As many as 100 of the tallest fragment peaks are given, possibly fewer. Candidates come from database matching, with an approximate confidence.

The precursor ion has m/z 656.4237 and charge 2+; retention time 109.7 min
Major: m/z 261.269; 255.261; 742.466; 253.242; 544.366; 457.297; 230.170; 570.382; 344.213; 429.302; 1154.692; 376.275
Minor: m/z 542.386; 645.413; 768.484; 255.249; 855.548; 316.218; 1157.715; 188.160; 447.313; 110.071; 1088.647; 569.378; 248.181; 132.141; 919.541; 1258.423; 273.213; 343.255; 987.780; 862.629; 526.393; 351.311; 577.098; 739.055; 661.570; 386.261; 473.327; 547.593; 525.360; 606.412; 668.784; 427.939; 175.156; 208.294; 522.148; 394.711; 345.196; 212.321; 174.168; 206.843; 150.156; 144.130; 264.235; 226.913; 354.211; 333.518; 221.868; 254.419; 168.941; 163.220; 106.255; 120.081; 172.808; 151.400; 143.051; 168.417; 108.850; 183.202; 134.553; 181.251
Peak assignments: 376.275 is y1 +K[TMT6plex], 447.313 is y2 +A, 544.366 is y3 +P, 645.413 is y4 +T, 742.466 is y5 +P, 855.548 is y6 +L, 344.213 is b1 +[TMT6plex]-N, 457.297 is b2 +L, 570.382 is b3 +L, 768.484 is b5 +PT, 919.541 is b7-NH3, 316.218 is a1, 429.302 is a2, 542.386 is a3, 230.170 is cleaved tag
Ranking:
  [TMT6plex]-NLLPTPAK[TMT6plex] (near certain)
Modified residues: a TMT 6/10/11-plex tag on the N-terminus and a TMT 6/10/11-plex tag on K8; Formula: C55[13C]8H108N12[15N]2O15; Calculated mass: 1310.8328 Da; Precursor error: +0.1 ppm; Precursor neutral mass: 1310.833 Da; Order taken from the database: none

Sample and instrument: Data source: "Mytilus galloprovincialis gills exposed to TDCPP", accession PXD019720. This one is from Mytilus galloprovincialis. Sample details: run type: fraction series; material: gills; mixed conditions: control, solvent control (acetone) and TDCPP 10 µg/L at 7 and 28 days; extract: high pH reversed-phase peptide fraction; fraction: fraction 7. For digestion, trypsin was used. What were the spectra measured on? LTQ Orbitrap Elite.